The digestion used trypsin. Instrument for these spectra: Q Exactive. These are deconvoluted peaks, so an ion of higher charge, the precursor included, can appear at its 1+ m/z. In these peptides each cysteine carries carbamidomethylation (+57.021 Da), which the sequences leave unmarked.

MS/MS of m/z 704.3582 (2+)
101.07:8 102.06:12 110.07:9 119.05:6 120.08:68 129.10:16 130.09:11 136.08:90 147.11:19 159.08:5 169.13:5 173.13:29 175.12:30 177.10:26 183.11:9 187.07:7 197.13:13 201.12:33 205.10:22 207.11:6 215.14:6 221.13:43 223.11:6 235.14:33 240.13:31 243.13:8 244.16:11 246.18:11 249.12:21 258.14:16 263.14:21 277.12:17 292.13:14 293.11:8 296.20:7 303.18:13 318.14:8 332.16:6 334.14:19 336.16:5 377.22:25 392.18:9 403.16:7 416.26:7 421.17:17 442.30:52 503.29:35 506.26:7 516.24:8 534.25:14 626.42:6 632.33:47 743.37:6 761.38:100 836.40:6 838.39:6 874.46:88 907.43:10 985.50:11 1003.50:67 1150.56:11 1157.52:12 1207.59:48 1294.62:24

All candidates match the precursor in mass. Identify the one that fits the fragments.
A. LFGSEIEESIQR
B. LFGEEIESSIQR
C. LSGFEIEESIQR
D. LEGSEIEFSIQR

It's C: LSGFEIEESIQR. Matched fragment ions of the b and y series: 10 for A, 5 for B, 14 for C and 6 for D.

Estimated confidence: 99%
Interpreted peaks: [(175.12, "y1"), (303.18, "y2"), (416.26, "y3"), (503.29, "y4"), (632.33, "y5"), (761.38, "y6"), (874.46, "y7"), (1003.50, "y8"), (1150.56, "y9"), (1207.59, "y10"), (1294.62, "y11"), (201.12, "b2"), (258.14, "b3"), (534.25, "b5"), (743.37, "y6-H2O"), (985.50, "y8-H2O"), (183.11, "b2-H2O"), (240.13, "b3-H2O"), (516.24, "b5-H2O"), (173.13, "a2"), (506.26, "a5"), (177.10, "internal GF-CO"), (205.10, "internal GF"), (215.14, "internal EI-CO"), (243.13, "internal EI"), (249.12, "internal FE-CO"), (277.12, "internal FE"), (292.13, "internal SGF"), (334.14, "internal GFE"), (421.17, "internal SGFE"), (101.07, "Imm-Q"), (102.06, "Imm-E"), (120.08, "Imm-F")]